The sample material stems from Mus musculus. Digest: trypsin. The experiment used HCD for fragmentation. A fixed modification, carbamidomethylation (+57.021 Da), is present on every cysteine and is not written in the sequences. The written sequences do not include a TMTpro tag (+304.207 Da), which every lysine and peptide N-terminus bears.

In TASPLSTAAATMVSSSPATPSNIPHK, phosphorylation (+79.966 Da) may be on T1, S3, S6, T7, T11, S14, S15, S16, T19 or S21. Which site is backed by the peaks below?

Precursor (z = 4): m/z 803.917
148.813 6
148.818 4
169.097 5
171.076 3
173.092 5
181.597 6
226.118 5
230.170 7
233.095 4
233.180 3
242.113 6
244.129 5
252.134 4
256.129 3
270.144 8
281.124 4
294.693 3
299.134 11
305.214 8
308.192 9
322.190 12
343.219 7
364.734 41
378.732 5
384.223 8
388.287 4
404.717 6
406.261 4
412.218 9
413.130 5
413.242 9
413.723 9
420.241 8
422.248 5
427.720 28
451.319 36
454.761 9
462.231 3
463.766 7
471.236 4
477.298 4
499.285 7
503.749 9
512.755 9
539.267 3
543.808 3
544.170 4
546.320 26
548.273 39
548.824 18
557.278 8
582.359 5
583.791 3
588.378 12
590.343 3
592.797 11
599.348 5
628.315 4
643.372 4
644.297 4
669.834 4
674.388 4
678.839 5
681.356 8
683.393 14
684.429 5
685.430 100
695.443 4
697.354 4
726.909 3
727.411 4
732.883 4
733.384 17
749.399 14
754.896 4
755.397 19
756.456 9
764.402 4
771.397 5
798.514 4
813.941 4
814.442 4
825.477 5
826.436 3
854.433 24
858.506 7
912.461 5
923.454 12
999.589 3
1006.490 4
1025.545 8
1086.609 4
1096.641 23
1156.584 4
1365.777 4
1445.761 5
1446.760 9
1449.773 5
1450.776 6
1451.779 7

For b1 at 406.261 and b2 at 477.298, S3 gives a match and placement on T1 gives none. S3 accounts for b3 at 644.297 and b5 at 854.433, which S6 cannot do. Evidence: b3 at 644.297 and b5 at 854.433. Fits S3. Does not fit T7. The peptide is TAS[Phospho]PLSTAAATMVSSSPATPSNIPHK, with the modification on S3.

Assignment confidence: high
Explained peaks: 451.319 is y1; 588.378 is y2; 294.693 is y2 2+; 685.430 is y3; 343.219 is y3 2+; 798.514 is y4; 999.589 is y6; 1096.641 is y7; 548.824 is y7 2+; 599.348 is y8 2+; 1365.777 is y10; 683.393 is y10 2+; 726.909 is y11 2+; 813.941 is y13 2+; 406.261 is b1; 477.298 is b2; 644.297 is b3; 854.433 is b5; 590.343 is y8-H2O 2+; 674.388 is y10-H2O 2+; 546.320 is b3-H3PO4; 643.372 is b4-H3PO4; 756.456 is b5-H3PO4; 923.454 is b6-H2O; 1086.609 is b9-H3PO4; 826.436 is a5; 226.118 is internal TAA-H2O; 244.129 is internal TAA; 252.134 is internal PAT-H2O; 256.129 is internal SPA; 270.144 is internal PAT; 281.124 is internal PSN-H2O; 299.134 is internal PSN; 412.218 is internal PSNI; 305.214 is intact tag; 727.411 is y11 2+ isotope; 814.442 is y13 2+ isotope